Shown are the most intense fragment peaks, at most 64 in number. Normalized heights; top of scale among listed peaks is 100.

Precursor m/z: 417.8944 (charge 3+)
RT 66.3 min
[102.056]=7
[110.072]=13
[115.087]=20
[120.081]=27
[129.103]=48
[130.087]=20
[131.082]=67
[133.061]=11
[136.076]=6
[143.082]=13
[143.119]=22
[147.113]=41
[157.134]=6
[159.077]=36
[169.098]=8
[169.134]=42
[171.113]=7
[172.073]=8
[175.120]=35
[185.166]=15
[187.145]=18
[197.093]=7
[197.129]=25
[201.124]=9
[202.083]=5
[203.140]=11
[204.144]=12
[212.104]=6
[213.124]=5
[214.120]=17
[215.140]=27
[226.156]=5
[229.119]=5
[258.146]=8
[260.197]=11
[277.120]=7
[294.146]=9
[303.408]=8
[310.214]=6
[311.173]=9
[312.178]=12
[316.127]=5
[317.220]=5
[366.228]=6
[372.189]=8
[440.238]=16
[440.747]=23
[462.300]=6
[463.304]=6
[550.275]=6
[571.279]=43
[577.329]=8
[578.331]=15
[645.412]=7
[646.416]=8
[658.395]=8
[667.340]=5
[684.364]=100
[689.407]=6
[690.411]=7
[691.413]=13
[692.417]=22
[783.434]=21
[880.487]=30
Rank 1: SAVNPVLMQHR [0.99]
Modifications: none | Formula: C53H90N18O15S | Theoretical neutral mass: 1250.6554 Da | Matched intensity: 41% | Backbone bonds with an ion: 9 of 10 | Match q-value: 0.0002 | Observed mass: 1250.661 Da
Ions assigned: {"y5": 684.36, "a2": 131.08, "y4": 571.28, "b2": 159.08, "y1": 175.12, "y7": 880.49, "y7(2+)": 440.75, "y6": 783.43, "y3": 440.24, "H immonium": 110.07, "y2": 312.18, "int VNP": 311.17, "b3": 258.15, "b4": 372.19, "int PVL": 310.21, "y5-NH3": 667.34}

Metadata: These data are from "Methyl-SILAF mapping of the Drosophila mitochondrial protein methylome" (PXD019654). The sample analysed here came from Drosophila melanogaster. Digestion of the proteins employed trypsin. Ions fragmented via HCD.